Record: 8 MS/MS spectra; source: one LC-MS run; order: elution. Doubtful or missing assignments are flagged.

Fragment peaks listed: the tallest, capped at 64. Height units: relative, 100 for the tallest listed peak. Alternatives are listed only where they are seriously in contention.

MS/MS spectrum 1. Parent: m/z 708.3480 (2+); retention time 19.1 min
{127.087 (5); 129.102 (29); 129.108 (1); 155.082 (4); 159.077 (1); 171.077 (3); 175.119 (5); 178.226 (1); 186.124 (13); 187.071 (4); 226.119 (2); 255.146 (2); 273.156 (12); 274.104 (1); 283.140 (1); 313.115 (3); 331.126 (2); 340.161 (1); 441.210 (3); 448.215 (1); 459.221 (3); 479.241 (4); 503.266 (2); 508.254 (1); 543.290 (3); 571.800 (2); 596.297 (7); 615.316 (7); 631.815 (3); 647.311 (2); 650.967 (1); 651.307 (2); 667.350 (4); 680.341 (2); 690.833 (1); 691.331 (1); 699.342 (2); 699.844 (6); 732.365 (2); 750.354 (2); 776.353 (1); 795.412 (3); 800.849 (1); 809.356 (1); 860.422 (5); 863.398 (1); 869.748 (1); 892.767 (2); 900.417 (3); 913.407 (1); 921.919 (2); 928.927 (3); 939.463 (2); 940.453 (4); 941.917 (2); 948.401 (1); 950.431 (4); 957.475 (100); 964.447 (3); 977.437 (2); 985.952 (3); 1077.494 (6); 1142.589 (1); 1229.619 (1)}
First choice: GESGKPGANGLSGER (99%)
Ion assignments: 127.087 int. PG-CO, 155.082 int. PG, 159.077 a2, 175.119 y1, 186.124 int. GK, 187.071 b2, 226.119 int. PGA, 255.146 int. SGK-H2O, 273.156 int. SGK, 274.104 b3, 313.115 b4-H2O, 331.126 b4, 340.161 int. PGAN, 441.210 b5-H2O, 448.215 y4, 459.221 b5, 479.241 y10++, 543.290 y11++, 571.800 y12++, 615.316 y13++, 699.342 prec-H2O++, 732.365 y7, 860.422 y9, 939.463 y10-H2O, 940.453 y10-NH3, 957.475 y10, 1142.589 y12, 1229.619 y13

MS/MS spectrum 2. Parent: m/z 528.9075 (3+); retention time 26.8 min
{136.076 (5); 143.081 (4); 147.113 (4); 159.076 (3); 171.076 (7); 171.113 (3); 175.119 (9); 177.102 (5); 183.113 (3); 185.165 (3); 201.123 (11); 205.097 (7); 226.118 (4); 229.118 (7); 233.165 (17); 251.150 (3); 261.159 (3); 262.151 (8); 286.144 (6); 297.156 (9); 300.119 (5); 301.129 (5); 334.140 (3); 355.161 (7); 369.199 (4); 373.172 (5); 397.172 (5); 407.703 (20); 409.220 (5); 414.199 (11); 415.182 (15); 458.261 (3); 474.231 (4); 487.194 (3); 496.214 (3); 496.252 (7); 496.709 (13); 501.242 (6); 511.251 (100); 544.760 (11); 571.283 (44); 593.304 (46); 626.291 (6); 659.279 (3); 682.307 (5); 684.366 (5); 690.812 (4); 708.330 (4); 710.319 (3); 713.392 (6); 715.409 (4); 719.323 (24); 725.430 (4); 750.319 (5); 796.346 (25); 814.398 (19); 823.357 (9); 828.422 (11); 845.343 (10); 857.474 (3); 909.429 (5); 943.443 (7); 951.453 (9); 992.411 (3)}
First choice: FGEYHKDDPSSFR (99%)
Ion assignments: 136.076 immonium Y, 175.119 y1, 177.102 a2, 205.097 b2, 297.156 y5++, 300.119 int. DPS, 334.140 b3, 373.172 b6-NH3++, 409.220 y3, 487.194 int. GEYH, 496.214 int. HKDD, 496.252 y4, 496.709 b8++, 544.760 y9++, 593.304 y5, 626.291 y10++, 690.812 y11++, 708.330 y6, 710.319 y12-H2O++, 719.323 y12++, 823.357 y7, 951.453 y8, 992.411 b8

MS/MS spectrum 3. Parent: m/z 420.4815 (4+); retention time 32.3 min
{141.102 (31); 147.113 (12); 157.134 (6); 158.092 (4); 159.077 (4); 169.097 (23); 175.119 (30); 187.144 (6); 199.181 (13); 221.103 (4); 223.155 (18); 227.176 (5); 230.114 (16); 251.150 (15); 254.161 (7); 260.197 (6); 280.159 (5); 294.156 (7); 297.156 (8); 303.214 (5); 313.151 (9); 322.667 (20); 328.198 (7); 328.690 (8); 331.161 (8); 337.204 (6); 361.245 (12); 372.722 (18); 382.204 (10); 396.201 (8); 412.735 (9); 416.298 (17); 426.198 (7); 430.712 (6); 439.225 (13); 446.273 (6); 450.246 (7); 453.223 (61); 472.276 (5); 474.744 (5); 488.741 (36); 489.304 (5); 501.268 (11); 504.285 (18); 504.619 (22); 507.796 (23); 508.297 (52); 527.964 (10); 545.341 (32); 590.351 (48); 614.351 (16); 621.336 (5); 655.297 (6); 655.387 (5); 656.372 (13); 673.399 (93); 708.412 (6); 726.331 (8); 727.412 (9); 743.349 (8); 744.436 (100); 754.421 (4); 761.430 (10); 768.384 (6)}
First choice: HIAQHGFNAITQTIK (99%)
Ion assignments: 147.113 y1, 223.155 a2, 251.150 b2, 260.197 y2, 294.156 b5++, 313.151 int. TQT-H2O, 322.667 b6++, 331.161 int. TQT, 361.245 y3, 396.201 b7++, 450.246 b4, 453.223 b8++, 472.276 y4-NH3, 488.741 b9++, 489.304 y4, 590.351 y5

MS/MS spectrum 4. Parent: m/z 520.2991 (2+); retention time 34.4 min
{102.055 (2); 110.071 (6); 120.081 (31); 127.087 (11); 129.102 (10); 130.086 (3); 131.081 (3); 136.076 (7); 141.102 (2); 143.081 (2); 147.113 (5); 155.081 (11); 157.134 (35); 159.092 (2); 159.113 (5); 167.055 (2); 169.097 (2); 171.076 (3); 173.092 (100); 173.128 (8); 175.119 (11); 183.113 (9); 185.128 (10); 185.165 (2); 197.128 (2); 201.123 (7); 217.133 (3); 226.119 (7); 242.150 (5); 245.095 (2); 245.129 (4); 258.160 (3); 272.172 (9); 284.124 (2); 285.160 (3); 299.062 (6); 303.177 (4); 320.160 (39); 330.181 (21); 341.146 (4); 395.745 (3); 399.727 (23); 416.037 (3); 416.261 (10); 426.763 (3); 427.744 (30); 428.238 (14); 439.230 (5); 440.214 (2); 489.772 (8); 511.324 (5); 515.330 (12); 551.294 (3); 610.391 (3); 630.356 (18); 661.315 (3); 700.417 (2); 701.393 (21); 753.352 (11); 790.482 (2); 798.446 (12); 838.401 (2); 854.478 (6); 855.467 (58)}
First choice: AIGPADVIQR (99%)
Ion assignments: 157.134 a2, 175.119 y1, 185.128 b2, 226.119 int. GPA, 242.150 b3, 284.124 int. PAD, 303.177 y2, 341.146 int. GPAD, 399.727 y7++, 416.261 y3, 428.238 y8++, 515.330 y4, 630.356 y5, 701.393 y6, 798.446 y7, 855.467 y8

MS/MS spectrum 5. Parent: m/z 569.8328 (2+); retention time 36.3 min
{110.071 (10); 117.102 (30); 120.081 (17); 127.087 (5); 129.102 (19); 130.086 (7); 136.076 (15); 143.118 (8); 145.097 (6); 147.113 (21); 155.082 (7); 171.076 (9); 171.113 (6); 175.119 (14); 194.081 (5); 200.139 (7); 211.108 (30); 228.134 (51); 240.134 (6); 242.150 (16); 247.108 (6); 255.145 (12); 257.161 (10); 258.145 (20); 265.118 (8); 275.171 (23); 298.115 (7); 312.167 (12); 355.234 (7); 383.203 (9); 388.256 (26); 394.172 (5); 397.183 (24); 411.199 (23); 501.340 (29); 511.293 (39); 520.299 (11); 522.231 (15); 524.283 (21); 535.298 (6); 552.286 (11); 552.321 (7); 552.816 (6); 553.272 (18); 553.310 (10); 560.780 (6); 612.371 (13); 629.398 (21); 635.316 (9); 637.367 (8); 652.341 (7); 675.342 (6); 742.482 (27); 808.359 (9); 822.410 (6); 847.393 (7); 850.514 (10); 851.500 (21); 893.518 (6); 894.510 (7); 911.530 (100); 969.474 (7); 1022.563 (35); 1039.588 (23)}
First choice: LPQNGQLQLK (45%); or LPQNGQLLQK (45%)
The peaks leave doubt about the order of one residue pair.
Ion assignments for the leading candidate: 129.102 y1-H2O, 130.086 y1-NH3, 147.113 y1, 388.256 y3, 501.340 y4, 612.371 y5-NH3, 629.398 y5

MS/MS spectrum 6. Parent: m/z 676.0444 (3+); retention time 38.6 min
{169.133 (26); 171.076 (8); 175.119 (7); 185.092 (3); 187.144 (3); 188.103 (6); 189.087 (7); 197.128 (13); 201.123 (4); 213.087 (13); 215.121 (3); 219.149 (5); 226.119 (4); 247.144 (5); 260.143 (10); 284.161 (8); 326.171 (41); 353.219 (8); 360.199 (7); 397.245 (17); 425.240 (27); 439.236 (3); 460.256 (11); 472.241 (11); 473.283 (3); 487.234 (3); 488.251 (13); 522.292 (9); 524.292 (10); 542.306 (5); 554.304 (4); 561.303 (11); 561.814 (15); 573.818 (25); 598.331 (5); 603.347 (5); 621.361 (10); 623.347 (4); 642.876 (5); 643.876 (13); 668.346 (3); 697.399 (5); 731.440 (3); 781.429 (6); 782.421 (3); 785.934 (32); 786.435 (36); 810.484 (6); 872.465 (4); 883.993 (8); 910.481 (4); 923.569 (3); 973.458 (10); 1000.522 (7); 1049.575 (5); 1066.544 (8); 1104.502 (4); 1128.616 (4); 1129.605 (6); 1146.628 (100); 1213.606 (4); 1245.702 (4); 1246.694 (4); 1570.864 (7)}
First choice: MKPVPDLVPGNFKSQLQK (90%)
Ion assignments: 260.143 b2, 326.171 int. PDL, 425.240 int. VPDL, 439.236 b4-NH3, 522.292 int. PVPDL, 573.818 y10++, 603.347 y5, 621.361 int. PVPDLV, 623.347 y11++, 668.346 b6, 731.440 y6, 781.429 b7, 785.934 y14++, 786.435 y14++ isotope, 883.993 y16++, 1049.575 y9, 1128.616 y10-H2O, 1129.605 y10-NH3, 1146.628 y10, 1245.702 y11, 1570.864 y14

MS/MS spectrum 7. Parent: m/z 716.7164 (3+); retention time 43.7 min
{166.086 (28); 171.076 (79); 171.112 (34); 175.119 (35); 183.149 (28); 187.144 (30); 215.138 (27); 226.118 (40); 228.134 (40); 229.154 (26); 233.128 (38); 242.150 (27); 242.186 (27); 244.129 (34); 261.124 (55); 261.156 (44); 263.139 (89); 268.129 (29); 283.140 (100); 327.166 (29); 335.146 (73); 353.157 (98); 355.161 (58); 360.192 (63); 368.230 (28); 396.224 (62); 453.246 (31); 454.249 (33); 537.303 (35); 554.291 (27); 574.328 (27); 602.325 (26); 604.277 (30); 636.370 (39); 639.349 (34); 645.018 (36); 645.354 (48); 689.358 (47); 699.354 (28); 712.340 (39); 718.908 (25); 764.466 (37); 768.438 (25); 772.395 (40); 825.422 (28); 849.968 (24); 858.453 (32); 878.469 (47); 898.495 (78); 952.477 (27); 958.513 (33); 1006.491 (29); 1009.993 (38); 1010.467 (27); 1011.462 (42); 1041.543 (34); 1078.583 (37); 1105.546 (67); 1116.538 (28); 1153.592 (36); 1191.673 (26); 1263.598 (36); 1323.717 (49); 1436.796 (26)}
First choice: SQHPYVLTEDTLKVYLNK (99%)
Ion assignments: 244.129 y2-NH3, 261.156 y2, 335.146 b3-H2O, 353.157 b3, 360.192 int. PYV, 537.303 y4, 636.370 y5, 645.018 y16+++, 645.354 y16+++ isotope, 712.340 b6, 718.908 y12++, 764.466 y6, 768.438 y13++, 825.422 b7, 849.968 y14++, 898.495 y15++, 958.513 y16-NH3++, 1323.717 y11, 1436.796 y12

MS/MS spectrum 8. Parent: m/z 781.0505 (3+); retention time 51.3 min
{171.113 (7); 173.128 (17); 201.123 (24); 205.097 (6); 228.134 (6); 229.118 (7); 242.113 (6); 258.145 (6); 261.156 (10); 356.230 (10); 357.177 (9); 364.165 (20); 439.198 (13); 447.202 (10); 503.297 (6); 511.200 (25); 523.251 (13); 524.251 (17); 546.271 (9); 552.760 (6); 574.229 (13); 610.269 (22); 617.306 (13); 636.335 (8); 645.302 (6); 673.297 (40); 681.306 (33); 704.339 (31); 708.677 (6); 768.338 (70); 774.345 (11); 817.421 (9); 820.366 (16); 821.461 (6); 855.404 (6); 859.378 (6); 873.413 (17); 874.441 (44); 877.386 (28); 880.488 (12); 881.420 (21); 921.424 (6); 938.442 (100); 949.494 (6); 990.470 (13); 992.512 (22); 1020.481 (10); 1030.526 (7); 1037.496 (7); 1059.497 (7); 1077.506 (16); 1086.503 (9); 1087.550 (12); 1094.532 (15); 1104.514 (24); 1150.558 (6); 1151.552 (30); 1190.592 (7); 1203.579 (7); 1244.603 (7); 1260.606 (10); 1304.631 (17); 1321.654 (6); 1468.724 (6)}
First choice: VTPGSTC(cam)AVFGLGGVGLSAVM(ox)GC(cam)K (99%)
Ion assignments: 171.113 int. AV, 173.128 a2, 201.123 b2, 205.097 int. FG, 228.134 int. GLG, 242.113 int. PGS, 258.145 int. GLS, 364.165 y3, 447.202 y4-CH4SO, 511.200 y4, 546.271 y5-CH4SO, 574.229 int. PGSTC(cam)A, 610.269 y5, 617.306 y6-CH4SO, 681.306 y6, 704.339 y7-CH4SO, 768.338 y7, 774.345 b8, 817.421 y8-CH4SO, 855.404 b9-H2O, 873.413 b9, 874.441 y9-CH4SO, 881.420 y8, 921.424 y9-NH3, 938.442 y9, 1020.481 b10, 1059.497 b11-H2O, 1077.506 b11, 1087.550 y12-CH4SO, 1094.532 y11, 1151.552 y12, 1190.592 b12, 1304.631 b14, 1321.654 y14, 1468.724 y15

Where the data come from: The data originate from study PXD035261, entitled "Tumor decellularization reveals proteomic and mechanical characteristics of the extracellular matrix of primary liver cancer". The material is from Homo sapiens. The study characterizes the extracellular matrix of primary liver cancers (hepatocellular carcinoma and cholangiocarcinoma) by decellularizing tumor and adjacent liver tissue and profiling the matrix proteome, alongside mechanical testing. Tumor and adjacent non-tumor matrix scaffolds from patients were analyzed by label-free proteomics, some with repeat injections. Proteolysis: trypsin. The instrument in this experiment was Orbitrap Fusion Lumos; ions were fragmented by HCD.